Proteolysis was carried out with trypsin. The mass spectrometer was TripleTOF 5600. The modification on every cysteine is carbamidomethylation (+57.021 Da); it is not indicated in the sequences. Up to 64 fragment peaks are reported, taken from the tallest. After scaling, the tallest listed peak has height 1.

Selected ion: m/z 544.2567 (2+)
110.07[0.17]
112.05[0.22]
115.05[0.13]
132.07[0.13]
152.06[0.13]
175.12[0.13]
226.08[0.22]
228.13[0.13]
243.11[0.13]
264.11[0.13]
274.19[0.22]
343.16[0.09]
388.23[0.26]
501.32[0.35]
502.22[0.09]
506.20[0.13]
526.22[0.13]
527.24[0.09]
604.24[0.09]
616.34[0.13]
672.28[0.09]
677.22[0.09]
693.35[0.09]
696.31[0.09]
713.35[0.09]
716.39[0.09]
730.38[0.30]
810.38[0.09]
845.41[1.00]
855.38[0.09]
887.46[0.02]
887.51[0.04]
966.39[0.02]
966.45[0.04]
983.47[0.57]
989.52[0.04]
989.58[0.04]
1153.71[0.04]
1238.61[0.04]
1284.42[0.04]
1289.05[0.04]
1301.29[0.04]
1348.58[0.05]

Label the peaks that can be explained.
175.12: y(1)+, 226.08: b(2)-NH3+, 228.13: internal-LN, 243.11: b(2)+, 274.19: y(2)+, 343.16: internal-NDL, 388.23: y(3)+, 501.32: y(4)+, 616.34: y(5)+, 713.35: y(6)-NH3+, 730.38: y(6)+, 845.41: y(7)+

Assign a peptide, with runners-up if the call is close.
NQDNDLNVR
Confidence: 0.99
Not ruled out: none

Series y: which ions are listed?
y1, y2, y3, y4, y5, y6 and y7.

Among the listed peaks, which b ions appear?
b2.

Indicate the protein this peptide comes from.
SUMO-activating enzyme subunit 2 (SAE2, Q9SJT1), residues 197 to 205 (not unique: other genes encoding it, 4).